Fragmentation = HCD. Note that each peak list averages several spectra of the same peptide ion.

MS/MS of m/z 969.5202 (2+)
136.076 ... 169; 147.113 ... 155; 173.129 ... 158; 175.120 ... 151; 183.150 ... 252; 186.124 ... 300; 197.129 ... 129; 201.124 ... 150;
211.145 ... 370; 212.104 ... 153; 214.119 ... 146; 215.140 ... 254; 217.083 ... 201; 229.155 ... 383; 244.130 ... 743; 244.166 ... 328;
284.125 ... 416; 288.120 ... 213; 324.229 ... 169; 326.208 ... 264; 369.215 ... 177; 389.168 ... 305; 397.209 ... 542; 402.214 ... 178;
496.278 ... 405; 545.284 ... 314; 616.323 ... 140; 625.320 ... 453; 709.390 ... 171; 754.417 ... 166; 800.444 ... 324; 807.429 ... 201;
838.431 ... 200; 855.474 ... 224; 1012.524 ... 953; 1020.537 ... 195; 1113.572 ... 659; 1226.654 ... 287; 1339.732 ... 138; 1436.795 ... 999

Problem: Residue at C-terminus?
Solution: Residue: arginine (R).

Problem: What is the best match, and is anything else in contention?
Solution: ITSEAPLLTPDALAPWSR, near certain

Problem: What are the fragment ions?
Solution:
m/z 1436.795: y13
m/z 1012.524: y9
m/z 1113.572: y10
m/z 397.209: internal PDAL
m/z 284.125: internal PDA
m/z 800.444: y7
m/z 545.284: y4
m/z 389.168: internal TSEA
m/z 1226.654: y11
m/z 215.140: b2
m/z 288.120: internal SEA
m/z 324.229: internal PLL
m/z 754.417: y14++
m/z 175.120: y1
m/z 616.323: y5
m/z 1339.732: y12
m/z 197.129: b2-H2O

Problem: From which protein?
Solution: dTDP-fucosamine acetyltransferase (wecD, P27832), residues 26 to 43.

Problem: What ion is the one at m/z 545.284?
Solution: For m/z 545.284, the assignment is y4: the last 4 residues (PWSR), charge 1+.

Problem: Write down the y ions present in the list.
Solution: y1, y4, y5, y7, y9, y10, y11, y12, y13 and y14.